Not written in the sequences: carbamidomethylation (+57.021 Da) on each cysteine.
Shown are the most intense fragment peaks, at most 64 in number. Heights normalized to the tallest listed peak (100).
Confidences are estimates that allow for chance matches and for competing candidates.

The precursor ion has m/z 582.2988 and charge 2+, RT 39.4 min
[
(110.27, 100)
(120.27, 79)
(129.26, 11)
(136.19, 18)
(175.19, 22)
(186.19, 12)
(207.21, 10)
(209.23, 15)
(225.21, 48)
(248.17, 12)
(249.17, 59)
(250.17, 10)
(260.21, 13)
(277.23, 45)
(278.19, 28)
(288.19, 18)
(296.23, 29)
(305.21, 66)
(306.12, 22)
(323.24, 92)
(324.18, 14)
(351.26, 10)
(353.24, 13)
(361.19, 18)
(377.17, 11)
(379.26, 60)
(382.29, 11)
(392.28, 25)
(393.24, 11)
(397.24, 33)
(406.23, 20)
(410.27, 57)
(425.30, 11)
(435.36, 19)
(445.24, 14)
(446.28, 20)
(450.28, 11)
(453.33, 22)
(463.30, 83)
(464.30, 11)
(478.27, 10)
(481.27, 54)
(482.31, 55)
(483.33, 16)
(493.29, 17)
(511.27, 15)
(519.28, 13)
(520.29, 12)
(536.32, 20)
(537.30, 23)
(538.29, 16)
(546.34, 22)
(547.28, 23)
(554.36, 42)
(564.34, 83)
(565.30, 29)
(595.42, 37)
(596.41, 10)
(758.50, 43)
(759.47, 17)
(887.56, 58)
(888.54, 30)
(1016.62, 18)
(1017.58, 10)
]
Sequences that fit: {"FEEYLGHLR": "firm"}
Modifications: none | Monoisotopic mass: 1162.5771 Da | Error: +5.1 ppm | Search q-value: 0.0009 | From protein: Dynein heavy chain, putative (Tb03.27F10.490, Q57WX6) | Residues: 486-494 | Precursor neutral mass: 1162.583 Da | Order taken from the database: none
Fragment assignments: immonium H 110.27 | a2 249.17 | y7 887.56 | y4 482.31 | b2 277.23 | y6 758.50 | y5 595.42 | y7 isotope 888.54 | y1 175.19 | b3 406.23 | y8 1016.62 | immonium Y 136.19 | y2 288.19 | y6 isotope 759.47 | y4 isotope 483.33 | y3 425.30 | y8 isotope 1017.58 | y5 isotope 596.41

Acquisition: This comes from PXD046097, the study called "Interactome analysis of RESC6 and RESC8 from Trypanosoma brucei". This one is from Trypanosoma brucei. Experimental condition: strain: procyclic form 29-13; material: mitochondrial extract; extract: streptavidin pulldown of biotinylated proteins; genotype: RESC8-TurboID, RESC14 RNAi. Digestion enzyme: trypsin. Fragmentation: HCD; instrument: Orbitrap Fusion Lumos. Fragment tolerance: 0.5 m/z.